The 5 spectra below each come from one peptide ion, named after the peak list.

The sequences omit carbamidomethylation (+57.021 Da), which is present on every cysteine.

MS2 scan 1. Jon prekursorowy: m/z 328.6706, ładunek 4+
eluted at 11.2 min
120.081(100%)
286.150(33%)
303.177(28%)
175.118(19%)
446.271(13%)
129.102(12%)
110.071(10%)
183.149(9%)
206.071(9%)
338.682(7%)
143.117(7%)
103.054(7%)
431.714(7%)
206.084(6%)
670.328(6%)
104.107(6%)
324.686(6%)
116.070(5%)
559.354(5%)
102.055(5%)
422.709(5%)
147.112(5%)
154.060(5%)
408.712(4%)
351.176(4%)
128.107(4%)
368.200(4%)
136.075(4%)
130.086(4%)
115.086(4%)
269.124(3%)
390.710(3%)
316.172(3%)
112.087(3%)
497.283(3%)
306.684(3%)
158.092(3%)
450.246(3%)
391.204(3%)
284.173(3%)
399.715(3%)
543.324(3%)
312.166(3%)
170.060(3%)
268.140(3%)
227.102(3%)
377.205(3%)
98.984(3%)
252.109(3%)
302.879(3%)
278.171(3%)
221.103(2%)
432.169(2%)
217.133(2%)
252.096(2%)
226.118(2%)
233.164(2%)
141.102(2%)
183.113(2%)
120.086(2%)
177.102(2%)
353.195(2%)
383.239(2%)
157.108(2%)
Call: KM(ox)RPFEGFQR (prob. 99%)
Intensity explained: 50%; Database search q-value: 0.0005; Taxon: Mus musculus; Precursor neutral mass: 1310.653 Da
Ions assigned:
ion	m/z
imm E	102.06
imm R-NH3	112.09
imm F	120.08
y1-H2O	157.11
y1-NH3	158.09
y1	175.12
b4+++	177.10
y2-NH3	286.15
y2	303.18
b5++	338.68
b7-H2O++	422.71
b7++	431.71
y3	450.25

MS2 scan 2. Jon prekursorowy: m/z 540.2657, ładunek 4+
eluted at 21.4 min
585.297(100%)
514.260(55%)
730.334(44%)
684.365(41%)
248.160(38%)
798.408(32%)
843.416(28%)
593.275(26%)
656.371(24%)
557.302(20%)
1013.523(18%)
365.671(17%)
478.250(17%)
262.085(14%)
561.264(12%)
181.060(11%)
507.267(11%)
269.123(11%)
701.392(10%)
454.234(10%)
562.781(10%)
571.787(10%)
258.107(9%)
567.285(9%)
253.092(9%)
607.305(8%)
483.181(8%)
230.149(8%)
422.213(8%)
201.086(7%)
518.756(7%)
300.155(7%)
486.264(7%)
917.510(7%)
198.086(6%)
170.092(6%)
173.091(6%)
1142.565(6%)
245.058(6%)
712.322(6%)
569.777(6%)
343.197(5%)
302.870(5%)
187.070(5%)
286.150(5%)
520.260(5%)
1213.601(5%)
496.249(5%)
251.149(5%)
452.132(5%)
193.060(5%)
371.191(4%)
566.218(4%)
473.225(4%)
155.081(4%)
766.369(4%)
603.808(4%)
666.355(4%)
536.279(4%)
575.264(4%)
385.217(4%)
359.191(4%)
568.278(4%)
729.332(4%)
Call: ERVEAVNM(ox)AEGIIHDTETK (prob. 99%)
Intensity explained: 84%; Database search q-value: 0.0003; Taxon: Mus musculus; Precursor neutral mass: 2157.034 Da
Ions assigned:
ion	m/z
internal EA-CO	173.09
internal EG	187.07
internal EA	201.09
y2-H2O	230.15
y2	248.16
internal IH	251.15
internal HD	253.09
internal AEG	258.11
internal NM(ox)	262.09
b2-NH3	269.12
b2	286.15
internal VEA	300.16
y3-H2O	359.19
y6++	365.67
internal AEGI	371.19
b3	385.22
y7++	422.21
b8++	473.23
y4	478.25
internal HDTE	483.18
a4	486.26
b4-H2O	496.25
y9++	507.27
b4	514.26
a5	557.30
y10-H2O++	562.78
b5-H2O	567.29
y10++	571.79
y5-H2O	575.26
b5	585.30
y5	593.28
y11++	607.31
a6	656.37
b6-H2O	666.36
b6	684.37
y6-H2O	712.32
y13-NH3++	729.33
y6	730.33
b7	798.41
y7	843.42
y9	1013.52
y10	1142.57
y11	1213.60

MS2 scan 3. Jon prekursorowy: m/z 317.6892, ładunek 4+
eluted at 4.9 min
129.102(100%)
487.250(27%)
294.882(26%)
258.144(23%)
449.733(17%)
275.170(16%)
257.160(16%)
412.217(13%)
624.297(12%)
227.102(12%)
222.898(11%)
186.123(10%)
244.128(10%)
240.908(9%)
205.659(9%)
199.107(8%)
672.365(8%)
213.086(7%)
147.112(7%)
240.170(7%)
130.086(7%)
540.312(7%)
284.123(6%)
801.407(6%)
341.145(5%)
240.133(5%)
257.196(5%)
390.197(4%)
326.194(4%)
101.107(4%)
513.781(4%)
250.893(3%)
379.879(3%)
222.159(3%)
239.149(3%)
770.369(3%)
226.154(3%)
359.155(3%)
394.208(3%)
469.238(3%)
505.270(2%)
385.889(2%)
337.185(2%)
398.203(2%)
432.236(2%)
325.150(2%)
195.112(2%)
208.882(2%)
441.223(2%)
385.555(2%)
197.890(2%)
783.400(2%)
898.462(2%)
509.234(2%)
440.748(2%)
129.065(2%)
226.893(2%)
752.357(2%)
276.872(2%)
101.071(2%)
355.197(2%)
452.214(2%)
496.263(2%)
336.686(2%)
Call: IKKPEGKPDQK (prob. 99%)
Intensity explained: 65%; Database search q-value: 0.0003; Precursor neutral mass: 1266.728 Da
Ions assigned:
ion	m/z
imm Q	101.07
imm K	101.11
y1-H2O	129.10
y1-NH3	130.09
y1	147.11
y4++	244.13
y2-H2O	257.16
y2-NH3	258.14
y2	275.17
internal PEG	284.12
y6++	336.69
internal KPE-H2O	337.19
internal PDQ	341.15
internal KPE	355.20
y10+++	385.56
y10+++ iso1	385.89
y3	390.20
internal GKPD	398.20
internal KPEG	412.22
y8-NH3++	441.22
y8++	449.73
y4-H2O	469.24
y4	487.25
y9-NH3++	505.27
y9++	513.78
internal PEGKPD	624.30
y6	672.37
y7-H2O	783.40
y7	801.41
y8	898.46

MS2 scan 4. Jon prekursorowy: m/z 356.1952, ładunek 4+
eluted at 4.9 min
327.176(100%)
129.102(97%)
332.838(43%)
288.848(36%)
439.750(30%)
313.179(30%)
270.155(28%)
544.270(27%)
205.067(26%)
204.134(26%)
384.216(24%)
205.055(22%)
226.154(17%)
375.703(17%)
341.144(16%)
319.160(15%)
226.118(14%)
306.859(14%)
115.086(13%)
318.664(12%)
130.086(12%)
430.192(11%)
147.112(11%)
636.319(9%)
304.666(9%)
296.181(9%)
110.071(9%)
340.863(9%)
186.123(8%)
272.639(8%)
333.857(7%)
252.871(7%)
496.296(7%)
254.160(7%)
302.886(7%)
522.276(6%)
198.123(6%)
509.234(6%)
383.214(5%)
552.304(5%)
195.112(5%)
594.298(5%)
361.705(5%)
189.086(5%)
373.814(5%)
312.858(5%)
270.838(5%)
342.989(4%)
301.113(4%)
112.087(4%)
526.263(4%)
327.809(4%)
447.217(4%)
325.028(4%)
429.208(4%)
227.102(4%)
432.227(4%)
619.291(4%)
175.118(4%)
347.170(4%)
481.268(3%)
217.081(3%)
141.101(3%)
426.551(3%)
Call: RRPENPKPQDGK (prob. 99%)
Intensity explained: 54%; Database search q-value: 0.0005; Taxon: Mus musculus; Precursor neutral mass: 1420.752 Da
Ions assigned:
ion	m/z
imm R-NH3	112.09
y1-H2O	129.10
y1-NH3	130.09
y1	147.11
y2-H2O	186.12
y2	204.13
b4++	270.16
y5++	272.64
b2-NH3	296.18
internal QDG	301.11
b5-NH3++	318.66
y3	319.16
b5++	327.18
internal PEN	341.14
b6++	375.70
y4-H2O	429.21
y4-NH3	430.19
b7++	439.75
y4	447.22
b4-NH3	522.28
y5-H2O	526.26
y5	544.27
b9++	552.30
b5-NH3	636.32

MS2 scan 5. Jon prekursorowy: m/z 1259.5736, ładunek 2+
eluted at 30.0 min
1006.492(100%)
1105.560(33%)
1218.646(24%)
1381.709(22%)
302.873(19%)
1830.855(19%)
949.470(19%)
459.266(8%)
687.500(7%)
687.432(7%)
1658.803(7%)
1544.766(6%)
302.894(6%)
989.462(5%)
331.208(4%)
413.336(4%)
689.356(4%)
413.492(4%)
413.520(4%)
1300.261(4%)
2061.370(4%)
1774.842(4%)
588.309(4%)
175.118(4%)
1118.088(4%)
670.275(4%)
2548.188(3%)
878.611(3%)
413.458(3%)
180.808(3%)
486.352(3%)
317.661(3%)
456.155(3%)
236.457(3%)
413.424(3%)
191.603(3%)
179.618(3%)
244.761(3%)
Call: VTGDEWGDNYYLVGPYTEQGVR (prob. 99%)
Intensity explained: 72%; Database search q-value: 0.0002; Taxon: Mus musculus; Precursor neutral mass: 2517.133 Da
Ions assigned:
ion	m/z
y1	175.12
y3	331.21
y4	459.27
y5	588.31
b6-H2O	670.28
y6	689.36
y8	949.47
y9-NH3	989.46
y9	1006.49
y10	1105.56
y11	1218.65
y12	1381.71
y13	1544.77
y14	1658.80
y16	1830.86

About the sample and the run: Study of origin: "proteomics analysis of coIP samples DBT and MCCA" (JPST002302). The sample was sourced from Mus musculus. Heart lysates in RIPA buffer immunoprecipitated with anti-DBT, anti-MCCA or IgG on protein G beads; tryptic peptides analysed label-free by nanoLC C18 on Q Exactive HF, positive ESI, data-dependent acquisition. Proteins were subjected to digestion with trypsin. Tandem mass spectra were obtained by HCD.